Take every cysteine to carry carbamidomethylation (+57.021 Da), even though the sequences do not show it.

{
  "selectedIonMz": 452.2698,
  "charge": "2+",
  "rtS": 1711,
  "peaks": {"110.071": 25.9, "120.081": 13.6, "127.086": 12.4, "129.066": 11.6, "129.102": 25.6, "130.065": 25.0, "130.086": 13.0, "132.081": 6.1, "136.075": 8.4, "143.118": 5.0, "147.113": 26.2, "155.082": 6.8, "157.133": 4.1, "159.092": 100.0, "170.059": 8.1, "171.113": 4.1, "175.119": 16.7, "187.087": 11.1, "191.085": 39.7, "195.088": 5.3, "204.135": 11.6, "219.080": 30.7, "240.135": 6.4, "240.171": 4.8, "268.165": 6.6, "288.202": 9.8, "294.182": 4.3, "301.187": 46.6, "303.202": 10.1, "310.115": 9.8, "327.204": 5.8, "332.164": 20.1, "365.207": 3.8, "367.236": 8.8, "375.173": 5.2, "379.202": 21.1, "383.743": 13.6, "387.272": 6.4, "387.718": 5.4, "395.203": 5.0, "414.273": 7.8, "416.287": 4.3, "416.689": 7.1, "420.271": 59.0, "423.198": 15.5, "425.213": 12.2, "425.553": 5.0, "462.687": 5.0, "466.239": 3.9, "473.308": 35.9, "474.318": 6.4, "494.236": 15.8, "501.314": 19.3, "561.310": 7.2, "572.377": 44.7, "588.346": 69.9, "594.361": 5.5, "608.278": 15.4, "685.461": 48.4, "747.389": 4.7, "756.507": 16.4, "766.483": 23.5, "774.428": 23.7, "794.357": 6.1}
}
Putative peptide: M(ox)ALVGLGVK
Chance of being right: 0.99
Molecular formula: C40H74N10O11S | Monoisotopic mass: 902.5259 Da | Error: -1.0 ppm | Bond coverage: 6 of 8 | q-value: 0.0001 | Precursor neutral mass: 902.525 Da | Order taken from the database: M1-A2, G7-V8
Annotated peaks: 147.113 [y1+] | 303.202 [y3+] | 416.287 [y4+] | 473.308 [y5+] | 572.377 [y6+] | 685.461 [y7+] | 219.080 [b2+] | 332.164 [b3+] | 129.102 [y1-H2O+] | 130.086 [y1-NH3+] | 155.082 [b2-CH4SO+] | 268.165 [b3-CH4SO+] | 367.236 [b4-CH4SO+] | 594.361 [b7-CH4SO+] | 191.085 [a2+] | 420.271 [prec-CH4SO++] | 327.204 [internal VGLG]
Probable second peptide in the scan: HGDLANWM(ox)IPGK, charge 3, m/z 452.22; its peaks: 195.088 [b2+] | 204.135 [y2+] | 301.187 [y3+] | 310.115 [b3+] | 414.273 [y4+] | 423.198 [b4+] | 494.236 [b5+] | 561.310 [y5+] | 608.278 [b6+] | 747.389 [y6+] | 794.357 [b7+]

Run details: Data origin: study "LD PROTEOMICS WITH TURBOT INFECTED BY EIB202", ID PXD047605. Organism: Scophthalmus maximus. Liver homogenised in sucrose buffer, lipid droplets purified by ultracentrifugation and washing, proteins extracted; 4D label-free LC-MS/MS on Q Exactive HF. The sample: material: liver lipid droplets; time: 48 hours post-injection; treatment: PBS injection (control). Peptides were generated by digestion with trypsin. Instrument: Q Exactive HF (fragmentation by HCD).